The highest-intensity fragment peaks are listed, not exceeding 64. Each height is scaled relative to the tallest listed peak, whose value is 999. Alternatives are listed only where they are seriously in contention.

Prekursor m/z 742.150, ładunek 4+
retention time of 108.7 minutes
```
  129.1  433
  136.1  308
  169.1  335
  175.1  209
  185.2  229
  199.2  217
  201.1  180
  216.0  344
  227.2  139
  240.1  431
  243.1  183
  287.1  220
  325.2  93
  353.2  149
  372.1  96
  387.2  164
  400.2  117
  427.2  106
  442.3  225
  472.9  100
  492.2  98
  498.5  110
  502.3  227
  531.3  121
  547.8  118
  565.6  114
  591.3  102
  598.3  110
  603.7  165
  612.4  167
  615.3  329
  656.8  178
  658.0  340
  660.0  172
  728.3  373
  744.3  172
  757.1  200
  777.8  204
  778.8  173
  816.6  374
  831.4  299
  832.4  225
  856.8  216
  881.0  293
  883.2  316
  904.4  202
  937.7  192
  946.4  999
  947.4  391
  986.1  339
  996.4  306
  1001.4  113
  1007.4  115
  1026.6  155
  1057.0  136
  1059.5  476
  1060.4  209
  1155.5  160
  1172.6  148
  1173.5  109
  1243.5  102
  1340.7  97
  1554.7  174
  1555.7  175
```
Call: SQAIEGLVKAN[Deamidated]DIDVPAALIDSEIDVLR (confidence 85%)
Molecular formula: C129H217N33O46
Order not shown by the fragments: S1-Q2, E5-I13, V26-L27
Peak labels: 175.1 [y1] | 387.2 [y3] | 502.3 [y4] | 615.3 [y5] | 744.3 [y6] | 831.4 [y7] | 946.4 [y8] | 1059.5 [y9] | 1172.6 [y10] | 1243.5 [y11] | 658.0 [y12++] | 216.0 [b2] | 287.1 [b3] | 400.2 [b4] | 1340.7 [b13] | 728.3 [b14++] | 1554.7 [b15] | 777.8 [b15++] | 598.3 [y5-NH3] | 947.4 [y8 13C] | 1060.4 [y9 13C] | 1173.5 [y10 13C] | 1555.7 [b15 13C]

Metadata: Proteolysis: trypsin. The measurements used Orbitrap Fusion as the mass spectrometer and HCD for fragmentation. Fragments were measured at unit resolution, so match them within 0.5 m/z.